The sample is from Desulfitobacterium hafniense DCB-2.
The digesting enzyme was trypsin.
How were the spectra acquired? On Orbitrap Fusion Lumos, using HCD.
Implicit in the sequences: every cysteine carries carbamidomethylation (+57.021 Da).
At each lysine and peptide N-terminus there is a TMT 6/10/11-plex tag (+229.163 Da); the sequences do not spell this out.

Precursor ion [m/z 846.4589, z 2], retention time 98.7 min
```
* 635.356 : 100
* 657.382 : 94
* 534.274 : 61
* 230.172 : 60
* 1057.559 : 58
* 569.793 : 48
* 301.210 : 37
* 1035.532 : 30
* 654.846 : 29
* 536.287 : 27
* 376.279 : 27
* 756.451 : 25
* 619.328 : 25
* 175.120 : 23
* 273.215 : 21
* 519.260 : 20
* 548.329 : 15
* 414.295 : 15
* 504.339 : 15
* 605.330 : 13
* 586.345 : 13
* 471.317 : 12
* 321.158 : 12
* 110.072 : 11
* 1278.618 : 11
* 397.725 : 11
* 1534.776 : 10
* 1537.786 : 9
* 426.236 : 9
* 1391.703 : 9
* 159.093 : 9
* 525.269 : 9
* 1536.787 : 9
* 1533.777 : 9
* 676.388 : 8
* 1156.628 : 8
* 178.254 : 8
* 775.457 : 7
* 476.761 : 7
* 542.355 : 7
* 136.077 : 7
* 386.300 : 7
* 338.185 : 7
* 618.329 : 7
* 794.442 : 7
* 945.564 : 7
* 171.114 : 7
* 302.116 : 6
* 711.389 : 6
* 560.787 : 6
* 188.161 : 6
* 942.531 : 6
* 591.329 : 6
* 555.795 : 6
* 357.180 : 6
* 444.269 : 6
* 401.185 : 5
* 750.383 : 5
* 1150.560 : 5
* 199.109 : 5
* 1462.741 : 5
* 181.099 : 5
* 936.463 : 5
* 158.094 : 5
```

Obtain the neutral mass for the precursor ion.
With 1.00728 as the proton mass, (m/z − 1.00728) × 2 = 1690.903 Da.

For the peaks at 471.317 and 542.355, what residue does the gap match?
The interval measures 71.038 and matches alanine (A), residue mass 71.037.

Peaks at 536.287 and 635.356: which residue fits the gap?
The gap equals 99.069 and corresponds to valine (V), which has a residue mass of 99.068.

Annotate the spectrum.
175.120 = y1, 338.185 = y2, 536.287 = y4, 635.356 = y5, 750.383 = y6, 936.463 = y7, 1035.532 = y8, 1150.560 = y9, 1278.618 = y11, 1391.703 = y12, 301.210 = b1, 414.295 = b2, 471.317 = b3, 542.355 = b4, 657.382 = b5, 756.451 = b6, 942.531 = b7, 1057.559 = b8, 1156.628 = b9, 158.094 = y1-NH3, 321.158 = y2-NH3, 519.260 = y4-NH3, 618.329 = y5-NH3, 273.215 = a1, 386.300 = a2, 171.114 = int(LG), 181.099 = int(PT-H2O), 199.109 = int(PT), 302.116 = int(WD), 357.180 = int(LGAD), 401.185 = int(DVW), 136.077 = imm. Y, 159.093 = imm. W, 230.172 = intact tag

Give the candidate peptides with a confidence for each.
ALGADVWDVPTYR (99%)

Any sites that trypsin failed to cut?
None present.

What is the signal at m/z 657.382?
Ion b5 is the peak at m/z 657.382: the first 5 residues (ALGAD), charge 1+.

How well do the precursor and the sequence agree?
Taking 846.4514 as the calculated m/z, the error equals +8.9 ppm.

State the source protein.
uroporphyrinogen-III C-methyltransferase (Dhaf_3353, B8G2M1), residues 402 to 414.